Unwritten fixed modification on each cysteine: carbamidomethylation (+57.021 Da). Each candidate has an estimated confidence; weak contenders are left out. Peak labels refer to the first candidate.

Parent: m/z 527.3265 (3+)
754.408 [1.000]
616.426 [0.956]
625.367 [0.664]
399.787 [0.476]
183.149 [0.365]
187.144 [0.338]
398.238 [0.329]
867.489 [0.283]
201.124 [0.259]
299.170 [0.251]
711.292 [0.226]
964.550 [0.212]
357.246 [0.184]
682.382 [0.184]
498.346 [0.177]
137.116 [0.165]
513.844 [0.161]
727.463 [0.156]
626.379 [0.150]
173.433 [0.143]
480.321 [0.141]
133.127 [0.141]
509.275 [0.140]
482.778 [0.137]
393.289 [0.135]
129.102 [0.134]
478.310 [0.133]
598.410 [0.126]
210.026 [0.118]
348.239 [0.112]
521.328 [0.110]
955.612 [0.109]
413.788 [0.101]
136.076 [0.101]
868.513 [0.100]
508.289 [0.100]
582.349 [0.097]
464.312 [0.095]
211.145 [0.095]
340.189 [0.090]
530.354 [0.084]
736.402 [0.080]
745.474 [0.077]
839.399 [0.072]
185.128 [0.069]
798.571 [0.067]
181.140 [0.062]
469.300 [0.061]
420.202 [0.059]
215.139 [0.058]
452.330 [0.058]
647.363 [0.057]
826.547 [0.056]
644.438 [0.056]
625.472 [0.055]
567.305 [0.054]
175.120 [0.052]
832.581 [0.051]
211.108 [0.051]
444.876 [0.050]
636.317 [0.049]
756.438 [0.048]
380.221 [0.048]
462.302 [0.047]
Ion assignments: 185.128 [y1 +R[Label:13C(6)15N(4)]] | 299.170 [y3 +GG] | 398.238 [y4 +V] | 625.367 [y6 +VQ] | 754.408 [y7 +E] | 867.489 [y8 +I] | 964.550 [y9 +P] | 482.778 [y9++] | 393.289 [b3 +R[Label:13C(6)15N(4)]IL] | 480.321 [b4 +S] | 616.426 [b5 +K[Label:13C(6)15N(2)]] | 357.246 [b6++ +P] | 826.547 [b7 +I] | 413.788 [b7++] | 955.612 [b8 +E] | 478.310 [b8++] | 509.275 [y5-NH3] | 736.402 [y7-H2O] | 462.302 [b4-H2O] | 598.410 [b5-H2O] | 348.239 [b6-H2O++] | 469.300 [b8-H2O++] | 798.571 [a7] | 521.328 [prec-H2O+++] | 183.149 [int(PI-CO)] | 201.124 [int(LS)] | 211.145 [int(PI)] | 340.189 [int(PIE)]
Top candidate: R[Label:13C(6)15N(4)]ILSK[Label:13C(6)15N(2)]PIEVQVGGR[Label:13C(6)15N(4)]
P(correct): 99%
Close rivals: none close
Mods: a heavy SILAC label on R1, a heavy SILAC label on K5 and a heavy SILAC label on R14
Elemental formula: C50[13C]18H122N12[15N]10O19
Theoretical neutral mass: 1578.9564 Da
Matched intensity: 61%
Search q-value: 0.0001
Species: Homo sapiens
Observed mass: 1578.958 Da

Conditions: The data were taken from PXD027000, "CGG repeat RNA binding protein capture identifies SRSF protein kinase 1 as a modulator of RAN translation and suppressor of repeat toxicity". The analysed material came from Homo sapiens. Conditions of this sample: strain: HEK293T; material: cells; extract: FLAG pull-down of PP7-tagged RNA. Digest: trypsin. The peptide ions were fragmented by HCD; the mass spectrometer was Orbitrap Fusion.